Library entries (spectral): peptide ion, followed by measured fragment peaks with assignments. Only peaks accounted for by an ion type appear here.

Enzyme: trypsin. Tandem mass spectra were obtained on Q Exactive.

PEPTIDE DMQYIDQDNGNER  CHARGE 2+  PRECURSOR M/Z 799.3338
104.0538 , 81 "immonium M"
112.0874 , 25 "immonium R-NH3"
136.0764 , 138 "immonium Y"
158.0926 , 64 "y1-NH3"
175.1194 , 290 "y1"
219.0806 , 775 "a2"
229.0657 , 25 "b2-H2O"
229.1179 , 23 "internal ID"
244.0934 , 30 "internal DQ"
247.0750 , 400 "b2"
260.1074 , 51 "internal MQ"
264.1342 , 122 "internal QY-CO"
287.1362 , 17 "y2-NH3"
292.1294 , 67 "internal QY"
304.1627 , 59 "y2"
347.1380 , 20 "a3"
357.1235 , 38 "b3-H2O"
375.1339 , 601 "b3"
392.1803 , 28 "internal YID"
401.1790 , 28 "y3-NH3"
418.2028 , 17 "y3"
458.1996 , 17 "y4-NH3"
475.2288 , 123 "y4"
538.1992 , 154 "b4"
572.2451 , 109 "y5-NH3"
589.2704 , 688 "y5"
667.2961 , 28 "y11-H2O^2"
687.2727 , 26 "y6-NH3"
704.2978 , 222 "y6"
814.3381 , 59 "y7-H2O"
815.3306 , 195 "y7-NH3"
832.3575 , 555 "y7"
929.3769 , 25 "y8-H2O"
947.3828 , 1000 "y8"
1043.4362 , 38 "y9-NH3"
1060.4677 , 580 "y9"
1206.5054 , 53 "y10-NH3"
1223.5244 , 533 "y10"
Estimated confidence: very strong